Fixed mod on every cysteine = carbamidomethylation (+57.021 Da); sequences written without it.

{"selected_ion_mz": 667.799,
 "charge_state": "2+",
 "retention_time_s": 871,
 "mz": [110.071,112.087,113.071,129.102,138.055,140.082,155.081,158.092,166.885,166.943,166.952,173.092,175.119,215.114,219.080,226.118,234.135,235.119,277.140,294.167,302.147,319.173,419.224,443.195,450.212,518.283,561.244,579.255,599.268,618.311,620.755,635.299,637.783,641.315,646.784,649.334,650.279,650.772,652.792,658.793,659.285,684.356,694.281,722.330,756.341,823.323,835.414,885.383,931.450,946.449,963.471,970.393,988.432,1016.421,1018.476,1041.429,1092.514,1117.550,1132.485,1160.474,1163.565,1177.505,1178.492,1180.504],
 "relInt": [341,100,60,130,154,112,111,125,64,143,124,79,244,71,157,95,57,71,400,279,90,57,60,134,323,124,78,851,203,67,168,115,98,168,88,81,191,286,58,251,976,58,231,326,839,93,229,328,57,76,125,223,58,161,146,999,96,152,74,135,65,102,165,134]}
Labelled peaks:
| m/z | ion |
|---|---|
| 175.119 | y1 +R |
| 319.173 | y3 +SG |
| 450.212 | y4 +M |
| 579.255 | y5 +E |
| 694.281 | y6 +D |
| 823.323 | y7 +E |
| 970.393 | y8 +F |
| 1041.429 | y9 +A |
| 599.268 | y10^2 +R |
| 294.167 | b2 +HR |
| 641.315 | b5 +AFE |
| 756.341 | b6 +D |
| 885.383 | b7 +E |
| 443.195 | b7^2 |
| 1016.421 | b8 +M |
| 1160.474 | b10 +SG |
| 158.092 | y1-NH3 |
| 215.114 | y2-NH3 |
| 302.147 | y3-NH3 |
| 561.244 | y5-H2O |
| 1180.504 | y10-NH3 |
| 277.140 | b2-NH3 |
| 988.432 | a8 |
| 1132.485 | a10 |
| 658.793 | precursor-H2O^2 |
| 659.285 | precursor-NH3^2 |
| 219.080 | int MS |
| 110.071 | H immonium |
| 112.087 | R-NH3 immonium |
Possible peptides:
  HRAFEDEMSGR: 99%
Modified residues: none | Theoretical neutral mass: 1333.5833 Da | Bond coverage: 9 of 10 | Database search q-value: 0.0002 | Source protein: Spectrin beta chain, non-erythrocytic 1 (SPTBN1, Q01082) | Species: Homo sapiens

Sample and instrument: The sample is from Homo sapiens. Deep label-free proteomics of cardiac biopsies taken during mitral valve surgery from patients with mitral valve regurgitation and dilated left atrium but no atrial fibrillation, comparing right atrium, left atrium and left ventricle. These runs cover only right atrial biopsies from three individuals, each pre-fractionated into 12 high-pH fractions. The sample: material: right atrium biopsy; clinical group: mitral valve regurgitation; fraction: 1. The peptides come from proteins digested with trypsin. Peptides were fragmented with HCD and the spectra were recorded on Q Exactive.